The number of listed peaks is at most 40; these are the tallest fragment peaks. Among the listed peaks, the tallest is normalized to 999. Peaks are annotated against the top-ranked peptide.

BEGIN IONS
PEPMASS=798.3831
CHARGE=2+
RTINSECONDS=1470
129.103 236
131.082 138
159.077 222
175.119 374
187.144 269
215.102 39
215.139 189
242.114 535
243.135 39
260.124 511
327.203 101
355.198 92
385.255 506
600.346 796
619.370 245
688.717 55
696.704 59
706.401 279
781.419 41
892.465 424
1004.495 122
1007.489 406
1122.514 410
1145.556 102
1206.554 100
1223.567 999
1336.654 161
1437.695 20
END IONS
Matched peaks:
175.119: y1
385.255: y3
619.370: y5
706.401: y6
892.465: y8
1007.489: y9
1122.514: y10
1223.567: y11
1336.654: y12
1437.695: y13
159.077: b2
260.124: b3
1206.554: y11-NH3
242.114: b3-H2O
355.198: b4-H2O
131.082: a2
187.144: internal TI-CO
215.139: internal TI
ID: SATITDDGESPHPLR
Conf.: 99%
Competing matches: none
Mods: none | Molecular formula: C66H106N20O26 | Calculated mass: 1594.7587 Da | Precursor error: -4.4 ppm | Explained intensity: 79% | Backbone bonds with an ion: 10 of 14 | Taxon: Leishmania mexicana | Precursor neutral mass: 1594.752 Da | Stretches of unproven order: S1-A2, G8-E9, P11-H12, P13-L14

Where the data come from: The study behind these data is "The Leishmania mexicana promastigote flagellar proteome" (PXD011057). Organism(s): Leishmania mexicana MHOM/GT/2001/U1103. Experimental condition: run type: fraction series; time: promastigote stage; material: deflagellated cell bodies; extract: detergent-soluble (1% octylglucoside supernatant); fraction: gel slice 3. Digest: trypsin. Spectra were acquired on Q Exactive.